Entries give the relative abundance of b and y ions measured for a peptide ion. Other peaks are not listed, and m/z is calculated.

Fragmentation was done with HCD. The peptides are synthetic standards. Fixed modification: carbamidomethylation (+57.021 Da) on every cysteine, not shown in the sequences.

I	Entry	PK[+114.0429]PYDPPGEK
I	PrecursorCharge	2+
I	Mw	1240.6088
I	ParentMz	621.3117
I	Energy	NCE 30
147.113 / 0.03 "y1"
333.177 / 0.02 "y3"
340.198 / 0.39 "b2"
430.230 / 0.08 "y4"
527.282 / 1.00 "y5"
572.785 / 0.04 "y9++"
642.309 / 0.01 "y6"
715.341 / 0.54 "b5"
812.394 / 0.01 "b6"
902.425 / 0.34 "y8"
1095.510 / 0.02 "b9"

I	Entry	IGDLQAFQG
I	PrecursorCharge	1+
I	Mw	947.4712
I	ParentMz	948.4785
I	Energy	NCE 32
171.113 / 0.04 "b2"
204.098 / 0.11 "y2"
286.140 / 1.00 "b3"
351.166 / 0.09 "y3"
399.224 / 0.19 "b4"
422.203 / 0.07 "y4"
527.282 / 0.19 "b5"
550.262 / 0.04 "y5"
598.320 / 0.24 "b6"
745.388 / 0.08 "b7"
873.446 / 0.03 "b8"

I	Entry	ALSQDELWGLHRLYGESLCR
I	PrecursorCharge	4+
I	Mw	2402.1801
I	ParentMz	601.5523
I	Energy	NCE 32
175.119 / 0.04 "y1"
185.128 / 0.29 "b2"
272.160 / 0.02 "b3"
335.150 / 0.02 "y2"
487.586 / 0.02 "y12+++"
535.266 / 0.08 "y4"
549.612 / 0.06 "y13+++"
577.293 / 0.13 "y9++"
587.307 / 0.02 "y14+++"
630.321 / 0.05 "y15+++"
645.822 / 0.31 "y10++"
668.663 / 0.07 "y16+++"
702.364 / 0.08 "y11++"
711.350 / 0.06 "y17+++"
721.330 / 0.12 "y6"
730.875 / 1.00 "y12++"
740.360 / 0.30 "y18+++"
823.915 / 0.80 "y13++"
880.457 / 0.40 "y14++"
884.393 / 0.06 "y7"
944.978 / 0.21 "y15++"
997.477 / 0.05 "y8"
1002.491 / 0.52 "y16++"

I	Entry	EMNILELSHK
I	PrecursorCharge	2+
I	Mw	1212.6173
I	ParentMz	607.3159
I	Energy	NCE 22
261.090 / 0.14 "b2"
371.204 / 0.14 "y3"
375.133 / 0.29 "b3"
477.274 / 0.29 "y8++"
484.288 / 0.14 "y4"
488.217 / 0.29 "b4"
542.795 / 0.29 "y9++"
613.330 / 0.43 "y5"
726.414 / 1.00 "y6"
839.499 / 0.14 "y7"
953.541 / 0.43 "y8"

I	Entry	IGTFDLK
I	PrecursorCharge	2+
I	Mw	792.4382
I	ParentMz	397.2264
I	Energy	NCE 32
147.113 / 0.46 "y1"
171.113 / 0.30 "b2"
260.197 / 0.96 "y2"
272.160 / 0.04 "b3"
375.224 / 0.25 "y3"
522.292 / 0.17 "y4"
534.256 / 0.09 "b5"
623.340 / 0.28 "y5"
680.361 / 1.00 "y6"

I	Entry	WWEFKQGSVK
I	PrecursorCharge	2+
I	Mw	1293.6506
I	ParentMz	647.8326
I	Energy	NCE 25
147.113 / 0.20 "y1"
246.181 / 0.07 "y2"
333.213 / 0.03 "y3"
373.166 / 0.53 "b2"
390.235 / 0.12 "y4"
397.232 / 0.02 "y7++"
461.753 / 0.06 "y8++"
502.208 / 0.22 "b3"
518.293 / 0.17 "y5"
554.793 / 0.55 "y9++"
574.780 / 0.17 "b9++"
646.388 / 0.20 "y6"
649.277 / 0.05 "b4"
777.372 / 0.02 "b5"
793.457 / 0.41 "y7"
905.430 / 0.02 "b6"
922.499 / 1.00 "y8"
1049.484 / 0.03 "b8"
1108.579 / 0.14 "y9"
1148.552 / 0.12 "b9"

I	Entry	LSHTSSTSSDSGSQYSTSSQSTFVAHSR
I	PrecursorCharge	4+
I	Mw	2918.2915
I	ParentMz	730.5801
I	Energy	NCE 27
262.151 / 0.12 "y2"
399.210 / 0.12 "y3"
439.230 / 0.04 "b4"
470.247 / 0.20 "y4"
545.736 / 0.08 "b11++"
560.281 / 0.16 "y10++"
569.315 / 0.12 "y5"
574.247 / 0.04 "b12++"
603.797 / 0.20 "y11++"
617.763 / 0.08 "b13++"
654.321 / 0.32 "y12++"
681.792 / 0.12 "b14++"
697.837 / 1.00 "y13++"
714.342 / 0.16 "b7"
716.384 / 0.12 "y6"
763.324 / 0.08 "b15++"
779.368 / 0.96 "y14++"
801.374 / 0.08 "b8"
817.432 / 0.08 "y7"
843.398 / 0.24 "y15++"
886.914 / 0.16 "y16++"
888.406 / 0.04 "b9"
904.464 / 0.12 "y8"
915.424 / 0.24 "y17++"
958.940 / 0.12 "y18++"
1003.433 / 0.16 "b10"
1016.454 / 0.08 "y19++"
1032.522 / 0.04 "y9"
1059.970 / 0.04 "y20++"
1090.465 / 0.08 "b11"
1119.554 / 0.08 "y10"
1147.486 / 0.08 "b12"
1206.586 / 0.04 "y11"
1234.518 / 0.04 "b13"

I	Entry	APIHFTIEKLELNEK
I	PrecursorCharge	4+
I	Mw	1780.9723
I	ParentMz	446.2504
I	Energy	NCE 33
147.113 / 1.00 "y1"
169.097 / 0.17 "b2"
210.124 / 0.05 "b4++"
276.155 / 0.20 "y2"
390.198 / 0.57 "y3"
419.240 / 0.13 "b4"
437.256 / 0.30 "y7++"
455.254 / 0.05 "y11+++"
500.940 / 0.90 "y12+++"
501.777 / 0.26 "y8++"
503.282 / 0.79 "y4"
538.635 / 0.21 "y13+++"
558.319 / 0.40 "y9++"
570.986 / 0.29 "y14+++"
608.843 / 0.44 "y10++"
632.325 / 0.97 "y5"
682.377 / 0.55 "y11++"
745.409 / 0.88 "y6"
750.906 / 0.64 "y12++"
807.448 / 0.05 "y13++"
873.504 / 0.33 "y7"
1002.547 / 0.29 "y8"
1115.631 / 0.11 "y9"
1216.678 / 0.15 "y10"
1363.747 / 0.07 "y11"

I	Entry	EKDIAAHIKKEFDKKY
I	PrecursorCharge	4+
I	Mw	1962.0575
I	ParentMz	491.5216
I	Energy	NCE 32
182.081 / 1.00 "y1"
258.145 / 0.03 "b2"
310.176 / 0.23 "y2"
350.687 / 0.13 "y5++"
383.198 / 0.03 "b7++"
438.271 / 0.19 "y3"
445.919 / 0.19 "y10+++"
469.598 / 0.06 "y11+++"
479.256 / 0.03 "y7++"
493.277 / 0.23 "y12+++"
530.972 / 0.29 "y13+++"
543.303 / 0.23 "y8++"
553.298 / 0.13 "y4"
569.314 / 0.45 "y14+++"
594.668 / 0.42 "b15+++"
599.845 / 0.29 "y9++"
612.012 / 0.06 "y15+++"
668.375 / 0.19 "y10++"
700.366 / 0.10 "y5"
703.893 / 0.13 "y11++"
739.412 / 0.26 "y12++"
829.409 / 0.06 "y6"
957.504 / 0.03 "y7"

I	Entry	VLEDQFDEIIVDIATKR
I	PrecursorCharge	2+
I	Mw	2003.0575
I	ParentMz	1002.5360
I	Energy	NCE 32
175.119 / 0.26 "y1"
213.160 / 0.54 "b2"
303.214 / 0.07 "y2"
342.202 / 0.14 "b3"
404.262 / 0.16 "y3"
457.229 / 0.17 "b4"
458.285 / 0.02 "y8++"
475.299 / 0.32 "y4"
579.348 / 0.02 "y10++"
585.288 / 0.13 "b5"
588.383 / 0.60 "y5"
636.862 / 0.01 "y11++"
703.410 / 0.52 "y6"
710.396 / 0.04 "y12++"
732.356 / 0.08 "b6"
774.425 / 0.06 "y13++"
802.478 / 0.65 "y7"
831.938 / 0.10 "y14++"
847.383 / 0.10 "b7"
896.460 / 0.10 "y15++"
915.562 / 1.00 "y8"
953.002 / 0.07 "y16++"
976.426 / 0.12 "b8"
1028.646 / 0.45 "y9"
1089.510 / 0.09 "b9"
1157.689 / 0.39 "y10"
1202.594 / 0.03 "b10"
1272.716 / 0.64 "y11"
1419.784 / 0.46 "y12"
1547.843 / 0.07 "y13"
1662.870 / 0.11 "y14"
1791.912 / 0.06 "y15"

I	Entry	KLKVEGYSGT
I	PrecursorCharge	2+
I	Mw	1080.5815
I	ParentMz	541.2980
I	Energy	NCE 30
120.066 / 1.00 "y1"
177.087 / 0.56 "y2"
242.186 / 0.22 "b2"
264.119 / 0.26 "y3"
370.281 / 0.22 "b3"
409.742 / 0.07 "b7++"
427.182 / 0.07 "y4"
453.258 / 0.26 "b8++"
469.350 / 0.22 "b4"
481.769 / 0.37 "b9++"
484.204 / 0.07 "y5"
598.392 / 0.30 "b5"
613.246 / 0.11 "y6"
655.414 / 0.15 "b6"
712.315 / 0.07 "y7"
818.477 / 0.85 "b7"
840.410 / 0.33 "y8"
905.509 / 0.63 "b8"
953.494 / 0.30 "y9"
962.531 / 0.37 "b9"